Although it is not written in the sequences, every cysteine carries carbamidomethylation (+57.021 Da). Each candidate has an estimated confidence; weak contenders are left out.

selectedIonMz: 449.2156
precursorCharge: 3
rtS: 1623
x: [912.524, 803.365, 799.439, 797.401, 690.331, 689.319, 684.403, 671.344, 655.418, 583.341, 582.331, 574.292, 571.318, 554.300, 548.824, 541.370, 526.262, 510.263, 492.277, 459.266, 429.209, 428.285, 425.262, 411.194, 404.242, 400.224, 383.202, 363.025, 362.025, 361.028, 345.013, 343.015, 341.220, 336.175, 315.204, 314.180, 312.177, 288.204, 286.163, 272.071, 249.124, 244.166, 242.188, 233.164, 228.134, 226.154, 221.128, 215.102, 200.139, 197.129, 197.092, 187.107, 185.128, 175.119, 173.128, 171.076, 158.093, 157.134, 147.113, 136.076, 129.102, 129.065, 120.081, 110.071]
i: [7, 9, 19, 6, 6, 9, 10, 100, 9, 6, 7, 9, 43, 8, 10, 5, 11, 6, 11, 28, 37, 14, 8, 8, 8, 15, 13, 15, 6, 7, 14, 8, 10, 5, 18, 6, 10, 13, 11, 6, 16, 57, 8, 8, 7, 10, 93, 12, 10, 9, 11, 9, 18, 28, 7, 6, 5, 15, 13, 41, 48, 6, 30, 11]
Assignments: 175.119 -> y1, 312.177 -> y2, 425.262 -> y3, 554.300 -> y4, 158.093 -> y1-NH3, 272.071 -> b2-NH3, 110.071 -> imm(H), 120.081 -> imm(F)
Possible peptides:
1. QCIFDQELHR 90%
Theoretical neutral mass: 1344.6245 Da; Share of listed intensity explained: 10%; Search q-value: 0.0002; Protein match: Laminin subunit gamma-2 (LAMC2, A0AAA9ST58); Residues: 36-45

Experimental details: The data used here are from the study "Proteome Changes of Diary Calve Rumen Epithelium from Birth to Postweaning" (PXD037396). The sample originates from Bos taurus. The sample: strain: Holstein; material: rumen epithelium. Proteins were subjected to digestion with trypsin. Data were collected with HCD fragmentation on Q Exactive HF.